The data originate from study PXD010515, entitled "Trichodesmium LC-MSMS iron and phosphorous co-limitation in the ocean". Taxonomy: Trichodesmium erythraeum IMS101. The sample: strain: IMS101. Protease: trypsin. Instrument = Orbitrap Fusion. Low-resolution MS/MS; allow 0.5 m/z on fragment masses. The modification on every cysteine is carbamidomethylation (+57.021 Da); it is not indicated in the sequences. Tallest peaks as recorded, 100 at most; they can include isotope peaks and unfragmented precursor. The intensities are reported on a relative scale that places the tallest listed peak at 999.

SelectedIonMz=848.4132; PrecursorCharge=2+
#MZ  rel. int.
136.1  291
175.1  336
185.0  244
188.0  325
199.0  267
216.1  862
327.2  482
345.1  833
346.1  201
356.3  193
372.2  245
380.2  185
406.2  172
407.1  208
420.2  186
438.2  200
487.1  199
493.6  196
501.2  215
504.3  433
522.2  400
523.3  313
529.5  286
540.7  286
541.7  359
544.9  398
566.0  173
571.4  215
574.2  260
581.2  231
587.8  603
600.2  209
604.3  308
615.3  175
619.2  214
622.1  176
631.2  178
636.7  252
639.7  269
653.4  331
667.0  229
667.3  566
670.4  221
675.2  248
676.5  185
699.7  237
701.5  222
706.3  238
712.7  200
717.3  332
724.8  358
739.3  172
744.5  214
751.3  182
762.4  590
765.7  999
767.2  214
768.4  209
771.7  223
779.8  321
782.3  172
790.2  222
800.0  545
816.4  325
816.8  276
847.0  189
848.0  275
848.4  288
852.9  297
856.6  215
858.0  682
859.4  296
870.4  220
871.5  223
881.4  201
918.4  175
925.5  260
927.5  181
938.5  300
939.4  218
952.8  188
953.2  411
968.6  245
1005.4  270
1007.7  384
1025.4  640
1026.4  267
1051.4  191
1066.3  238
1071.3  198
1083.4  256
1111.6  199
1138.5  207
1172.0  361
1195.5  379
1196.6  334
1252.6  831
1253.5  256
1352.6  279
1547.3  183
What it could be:
1) NTEVGGLSGITYNQDK [0.99]
Molecular formula: C71H114N20O28; Calculated monoisotopic mass: 1694.8111 Da; Precursor error: +0.4 ppm; Intensity explained: 28%; Backbone bonds with an ion: 10 of 15; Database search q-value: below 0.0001; Protein's organism: Trichodesmium erythraeum; Observed mass: 1694.812 Da; Order not fixed by the main ion series: N1-T2, I10-T11, N13-K16
Peaks accounted for:
- 136.1: immonium Y
- 188.0: a2
- 199.0: b2-NH3
- 216.1: b2
- 327.2: b3-H2O
- 345.1: b3
- 501.2: b5
- 504.3: y4
- 653.4: b7-H2O
- 667.3: y5
- 751.3: y6-NH3
- 881.4: y7
- 938.5: y8
- 939.4: y8 isotope
- 1025.4: y9
- 1026.4: y9 isotope
- 1138.5: y10
- 1195.5: y11
- 1196.6: y11 isotope
- 1252.6: y12
- 1253.5: y12 isotope